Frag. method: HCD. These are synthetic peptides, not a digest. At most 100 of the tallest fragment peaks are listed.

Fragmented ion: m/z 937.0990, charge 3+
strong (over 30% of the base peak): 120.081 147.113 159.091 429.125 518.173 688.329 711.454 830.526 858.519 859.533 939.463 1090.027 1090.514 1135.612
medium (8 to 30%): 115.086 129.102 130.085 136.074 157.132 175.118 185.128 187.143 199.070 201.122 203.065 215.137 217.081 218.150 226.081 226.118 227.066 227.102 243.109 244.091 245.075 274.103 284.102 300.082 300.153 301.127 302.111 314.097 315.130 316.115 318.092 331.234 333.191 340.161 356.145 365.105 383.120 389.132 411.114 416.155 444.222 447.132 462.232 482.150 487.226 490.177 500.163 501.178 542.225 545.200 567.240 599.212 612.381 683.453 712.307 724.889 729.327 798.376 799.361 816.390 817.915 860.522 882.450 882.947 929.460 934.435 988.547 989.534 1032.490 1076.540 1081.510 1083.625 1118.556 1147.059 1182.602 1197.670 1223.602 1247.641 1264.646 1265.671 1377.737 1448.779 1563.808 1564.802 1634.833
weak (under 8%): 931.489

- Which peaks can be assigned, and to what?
  429.125 = b4-H2O, 120.081 = imm. F, 147.113 = y1, 159.091 = imm. W, 1090.027 = y19^2, 1135.612 = y10, 939.463 = y17^2, 518.173 = b5, 129.102 = y1-H2O, 500.163 = b5-H2O, 331.234 = y3, 1264.646 = y11, 1032.490 = y18^2, 274.103 = int. SDA, 988.547 = y9, 1377.737 = y12, 227.066 = b2-H2O, 218.150 = y2, 817.915 = y15^2, 1448.779 = y13, 314.097 = b3-H2O, 389.132 = int. DSDA, 724.889 = y13^2, 1564.802 = y14 M+1, 245.075 = b2, 1563.808 = y14, 130.085 = y1-NH3, 201.122 = y2-NH3, 300.153 = int. DAI, 318.092 = int. DSD, 447.132 = b4, 1634.833 = y15, 882.947 = y16^2 M+1, 300.082 = int. DSD-H2O, 545.200 = int. DWNE, 315.130 = int. NEA, 882.450 = y16^2, 1247.641 = y11-NH3, 490.177 = a5, 217.081 = a2, 1081.510 = y19-NH3^2, 416.155 = int. DWN, 316.115 = int. EAD

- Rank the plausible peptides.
  EDSDAIDWNEADALEFGERLSDLAK
Est. probability: 99%

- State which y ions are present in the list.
  y1, y2, y3, y9, y10, y11, y12, y13, y14, y15, y16, y17, y18 and y19.

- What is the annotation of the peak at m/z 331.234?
  m/z 331.234 represents y3, namely the last 3 residues (LAK), charge 1+.